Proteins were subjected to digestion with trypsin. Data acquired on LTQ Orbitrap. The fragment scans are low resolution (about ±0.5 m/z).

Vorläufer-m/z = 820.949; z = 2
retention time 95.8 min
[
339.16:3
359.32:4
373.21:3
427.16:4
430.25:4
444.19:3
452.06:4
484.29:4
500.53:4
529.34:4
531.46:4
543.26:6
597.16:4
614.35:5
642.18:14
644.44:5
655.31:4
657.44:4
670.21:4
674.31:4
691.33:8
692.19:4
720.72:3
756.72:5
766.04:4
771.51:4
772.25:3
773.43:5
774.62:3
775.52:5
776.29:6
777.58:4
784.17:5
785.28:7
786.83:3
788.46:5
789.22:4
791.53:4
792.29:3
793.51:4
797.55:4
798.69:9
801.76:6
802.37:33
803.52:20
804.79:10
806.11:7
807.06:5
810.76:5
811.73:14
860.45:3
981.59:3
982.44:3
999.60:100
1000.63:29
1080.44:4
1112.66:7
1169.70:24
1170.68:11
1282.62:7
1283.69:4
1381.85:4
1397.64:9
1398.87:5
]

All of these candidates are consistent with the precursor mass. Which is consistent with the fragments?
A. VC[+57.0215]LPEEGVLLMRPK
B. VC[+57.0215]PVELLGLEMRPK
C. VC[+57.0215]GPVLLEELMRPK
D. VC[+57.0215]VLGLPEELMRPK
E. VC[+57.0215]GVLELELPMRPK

Option D: VC[+57.0215]VLGLPEELMRPK.

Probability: 99%
Peak annotations: 359.32 (b3) | 444.19 (a4) | 529.34 (b5) | 531.46 (y4) | 614.35 (a6) | 642.18 (b6 or y11++) | 644.44 (y5) | 773.43 (y6) | 811.73 (parent-H2O++) | 981.59 (y8-H2O) | 982.44 (y8-NH3) | 999.60 (y8) | 1000.63 (y8 isotope) | 1112.66 (y9) | 1169.70 (y10) | 1170.68 (y10 isotope) | 1282.62 (y11) | 1283.69 (y11 isotope) | 1381.85 (y12) | 1397.64 (b12)